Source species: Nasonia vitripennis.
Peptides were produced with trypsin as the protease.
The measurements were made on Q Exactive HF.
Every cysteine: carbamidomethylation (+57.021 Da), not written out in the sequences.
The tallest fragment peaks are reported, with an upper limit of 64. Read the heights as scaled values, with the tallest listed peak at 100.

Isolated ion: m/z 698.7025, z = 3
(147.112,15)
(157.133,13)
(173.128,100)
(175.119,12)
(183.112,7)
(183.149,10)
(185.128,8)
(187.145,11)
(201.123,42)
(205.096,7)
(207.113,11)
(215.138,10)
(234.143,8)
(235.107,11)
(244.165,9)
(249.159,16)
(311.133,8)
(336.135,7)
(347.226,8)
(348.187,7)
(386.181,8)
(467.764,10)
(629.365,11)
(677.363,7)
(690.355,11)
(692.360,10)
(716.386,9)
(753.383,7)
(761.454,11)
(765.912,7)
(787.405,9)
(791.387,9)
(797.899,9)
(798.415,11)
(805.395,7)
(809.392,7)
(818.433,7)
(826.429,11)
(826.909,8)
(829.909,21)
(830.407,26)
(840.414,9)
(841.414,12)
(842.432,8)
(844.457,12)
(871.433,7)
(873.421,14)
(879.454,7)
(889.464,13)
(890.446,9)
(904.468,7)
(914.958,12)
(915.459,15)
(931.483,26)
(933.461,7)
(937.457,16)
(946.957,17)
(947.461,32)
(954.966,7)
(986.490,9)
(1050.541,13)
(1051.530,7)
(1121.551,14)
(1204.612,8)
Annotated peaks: 147.112 y1+, 629.365 y5+, 716.386 y6+, 844.457 y8+, 931.483 y9+, 798.415 y14++, 386.181 b3+, 809.392 b6+, 937.457 b7+, 1050.541 b8+, 826.429 y8-H2O+, 791.387 b6-H2O+
Top hit: TFHIFYQLLSGASPEQKK, secure
Modifications: none
Calculated monoisotopic mass: 2093.0946 Da
Intensity explained: 18%
Bond coverage: 10 of 17
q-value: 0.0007
Measured neutral mass: 2093.086 Da
Residues whose order the peaks leave open: T1-H3, F5-Y6, G11-A12, P14-K17